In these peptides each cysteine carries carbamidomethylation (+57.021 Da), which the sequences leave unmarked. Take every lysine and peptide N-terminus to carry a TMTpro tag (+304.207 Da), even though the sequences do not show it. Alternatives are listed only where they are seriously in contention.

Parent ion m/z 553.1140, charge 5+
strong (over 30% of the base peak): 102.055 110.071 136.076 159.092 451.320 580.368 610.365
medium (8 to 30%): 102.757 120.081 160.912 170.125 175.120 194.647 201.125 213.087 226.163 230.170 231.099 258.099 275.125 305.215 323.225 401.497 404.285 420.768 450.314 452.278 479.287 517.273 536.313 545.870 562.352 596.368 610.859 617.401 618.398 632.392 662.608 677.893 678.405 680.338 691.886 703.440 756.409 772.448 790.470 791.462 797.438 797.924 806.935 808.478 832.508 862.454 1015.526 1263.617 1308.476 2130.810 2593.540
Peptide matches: {"HHITIAEIYETELVDIEK": "90%"}
Monoisotopic mass: 2760.5195 Da
Precursor error: +5.1 ppm
Backbone bonds with an ion: 7 of 17
Organism: Mus musculus
Residues the ladder does not order: H1-I8, E12-V14, D15-I16
Explained peaks: 102.055 imm. E | 110.071 imm. H | 136.076 imm. Y | 213.087 int ET-H2O | 226.163 y1(2+) | 231.099 int ET | 305.215 intact tag | 451.320 y1 | 562.352 y2-H2O | 580.368 y2 | 610.365 b8(2+) | 691.886 b9(2+) | 756.409 b10(2+) | 790.470 y4-H2O | 791.462 y4-NH3 | 797.924 b11-H2O(2+) | 806.935 b11(2+) | 808.478 y4 | 862.454 b12-H2O(2+)

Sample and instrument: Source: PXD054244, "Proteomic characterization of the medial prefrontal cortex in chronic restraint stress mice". Species: Mus musculus. Sample conditions: material: medial prefrontal cortex. Digestion protease: trypsin. Mass spectrometer: Orbitrap Fusion Lumos.